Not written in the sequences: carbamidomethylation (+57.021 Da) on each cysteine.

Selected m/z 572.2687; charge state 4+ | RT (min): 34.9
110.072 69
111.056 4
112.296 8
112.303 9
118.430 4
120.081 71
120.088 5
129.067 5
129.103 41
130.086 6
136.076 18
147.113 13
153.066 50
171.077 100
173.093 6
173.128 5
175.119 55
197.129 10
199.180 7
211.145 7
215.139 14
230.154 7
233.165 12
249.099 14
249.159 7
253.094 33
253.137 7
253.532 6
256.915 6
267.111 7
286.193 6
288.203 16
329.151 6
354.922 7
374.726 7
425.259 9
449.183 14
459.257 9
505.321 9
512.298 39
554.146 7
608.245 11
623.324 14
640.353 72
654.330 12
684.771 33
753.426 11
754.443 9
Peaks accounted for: 175.12: y1 +R; 288.20: y2 +I; 425.26: y3 +H; 512.30: y4 +S; 640.35: y5 +Q; 753.43: y6 +I; 623.32: y5-NH3; 684.77: b10-H2O++; 253.09: int. HD; 110.07: immonium H; 120.08: immonium F; 136.08: immonium Y
ID: (+42.01)-EHDYRDEHFDFIQSHIR
Assignment confidence: 0.90
Mods: acetylation on the N-terminus
Formula: C101H140N30O32
Calculated mass: 2285.0250 Da
Precursor mass error: +9.0 ppm
Matched intensity: 49%
Cleavages seen: 6 of 16
Species: Homo sapiens
Residues whose order the peaks leave open: E1-F11

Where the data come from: Sample from Homo sapiens. The protein sample was treated with trypsin for digestion. Method used for fragmentation: HCD.